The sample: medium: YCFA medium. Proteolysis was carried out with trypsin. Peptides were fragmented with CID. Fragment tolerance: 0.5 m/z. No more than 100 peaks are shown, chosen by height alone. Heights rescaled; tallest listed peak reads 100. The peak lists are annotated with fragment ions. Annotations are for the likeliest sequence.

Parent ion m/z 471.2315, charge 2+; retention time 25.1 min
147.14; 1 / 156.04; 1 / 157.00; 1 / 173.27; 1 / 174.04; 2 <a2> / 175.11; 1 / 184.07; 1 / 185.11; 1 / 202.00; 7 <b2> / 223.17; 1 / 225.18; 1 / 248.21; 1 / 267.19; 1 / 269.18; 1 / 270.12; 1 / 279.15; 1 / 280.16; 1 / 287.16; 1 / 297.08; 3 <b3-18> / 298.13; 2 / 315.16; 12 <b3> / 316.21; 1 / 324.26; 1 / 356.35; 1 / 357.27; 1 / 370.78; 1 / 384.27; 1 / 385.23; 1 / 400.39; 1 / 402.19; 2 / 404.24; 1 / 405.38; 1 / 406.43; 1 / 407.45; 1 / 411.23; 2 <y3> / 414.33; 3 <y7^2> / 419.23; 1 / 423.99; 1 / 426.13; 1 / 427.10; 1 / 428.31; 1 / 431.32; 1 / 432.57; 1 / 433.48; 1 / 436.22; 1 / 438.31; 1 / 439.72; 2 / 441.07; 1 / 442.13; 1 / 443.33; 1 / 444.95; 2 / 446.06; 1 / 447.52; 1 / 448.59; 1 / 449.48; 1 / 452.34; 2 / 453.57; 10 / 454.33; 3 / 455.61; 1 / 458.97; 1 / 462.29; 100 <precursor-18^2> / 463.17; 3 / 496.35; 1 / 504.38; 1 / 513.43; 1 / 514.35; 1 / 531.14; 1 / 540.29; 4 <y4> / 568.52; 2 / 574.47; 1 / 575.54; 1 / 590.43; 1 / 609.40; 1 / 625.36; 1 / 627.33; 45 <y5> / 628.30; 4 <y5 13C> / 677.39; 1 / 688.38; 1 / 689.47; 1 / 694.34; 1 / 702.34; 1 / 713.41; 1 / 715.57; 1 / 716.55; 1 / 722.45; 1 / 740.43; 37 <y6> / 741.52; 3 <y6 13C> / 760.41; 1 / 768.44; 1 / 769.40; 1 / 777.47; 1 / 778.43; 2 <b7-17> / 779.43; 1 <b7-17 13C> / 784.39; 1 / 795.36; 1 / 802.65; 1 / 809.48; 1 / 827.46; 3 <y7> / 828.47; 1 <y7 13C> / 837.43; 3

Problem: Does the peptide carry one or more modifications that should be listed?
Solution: No.

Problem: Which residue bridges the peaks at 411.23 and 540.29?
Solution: The two peaks differ by 129.06; this matches glutamate (E), residue mass 129.04.

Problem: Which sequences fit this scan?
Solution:
#1 NSLSEYTK [secure]